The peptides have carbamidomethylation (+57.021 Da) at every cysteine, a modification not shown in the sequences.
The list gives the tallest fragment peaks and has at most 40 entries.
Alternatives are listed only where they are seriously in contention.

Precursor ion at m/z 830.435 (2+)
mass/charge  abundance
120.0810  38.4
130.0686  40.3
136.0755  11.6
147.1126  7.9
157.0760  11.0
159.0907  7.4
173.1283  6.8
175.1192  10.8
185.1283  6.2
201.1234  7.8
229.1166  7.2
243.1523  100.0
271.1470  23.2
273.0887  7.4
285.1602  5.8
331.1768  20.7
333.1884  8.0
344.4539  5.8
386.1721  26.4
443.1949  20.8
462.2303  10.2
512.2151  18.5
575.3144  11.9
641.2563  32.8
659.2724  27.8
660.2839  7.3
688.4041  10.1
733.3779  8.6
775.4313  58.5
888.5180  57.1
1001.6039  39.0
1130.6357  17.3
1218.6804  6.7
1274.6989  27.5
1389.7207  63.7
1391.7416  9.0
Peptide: [Delta:H(2)C(2)]-LMDGSEILSLLESAR, probability 85%
Modifications: an acetaldehyde adduct on the N-terminus | Explained intensity: 74% | Source protein: Band 4.1-like protein 3 (Epb41l3, Q9WV92) | Protein positions: 631-645 | Neutral mass: 1658.855 Da
Marked peaks:
* 243.1523 = a2
* 1389.7207 = y13
* 775.4313 = y7
* 888.5180 = y8
* 1001.6039 = y9
* 641.2563 = b6-H2O
* 659.2724 = b6
* 1274.6989 = y12
* 386.1721 = b3
* 271.1470 = b2
* 443.1949 = b4
* 512.2151 = b5-H2O
* 1130.6357 = y10
* 575.3144 = y5
* 175.1192 = y1
* 462.2303 = y4
* 688.4041 = y6
* 333.1884 = y3
* 201.1234 = int LS
* 173.1283 = int LS-CO

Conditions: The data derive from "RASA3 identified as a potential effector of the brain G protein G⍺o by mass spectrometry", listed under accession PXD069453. This sample is of Mus musculus origin. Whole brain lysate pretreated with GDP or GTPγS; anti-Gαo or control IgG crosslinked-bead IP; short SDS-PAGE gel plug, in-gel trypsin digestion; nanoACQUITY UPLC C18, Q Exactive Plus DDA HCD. Recorded for this sample: material: whole brain lysate immunoprecipitate; treatment: anti-Gαo IP, GTPγS; dose: 100 µM nucleotide; extract: gel plug in-gel tryptic digest. For digestion, trypsin was used. The spectra were recorded on Q Exactive Plus.